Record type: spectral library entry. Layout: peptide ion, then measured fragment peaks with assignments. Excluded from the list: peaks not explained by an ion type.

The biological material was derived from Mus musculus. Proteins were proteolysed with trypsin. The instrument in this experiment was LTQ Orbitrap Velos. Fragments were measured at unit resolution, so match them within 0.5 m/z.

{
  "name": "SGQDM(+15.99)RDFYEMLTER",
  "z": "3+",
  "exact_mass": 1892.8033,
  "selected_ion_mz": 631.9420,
  "peaks": [[405.23, 84, "y3+"], [477.27, 25, "b8++"], [518.29, 89, "y4+"], [519.20, 29, "y4+ 13C"], [558.86, 86, "b9++"], [584.25, 42, "y13+++"], [623.16, 77, "b10++"], [649.21, 94, "y5+"], [688.85, 100, "b11++"], [736.47, 20, "b12-H2O++"], [745.41, 69, "b12++"], [754.18, 28, "y11++"], [778.35, 66, "y6+"], [779.32, 32, "y6+ 13C"], [796.05, 25, "b13++"], [941.40, 27, "y7+"], [953.23, 21, "b8+"]]
}
Posterior probability: 0.99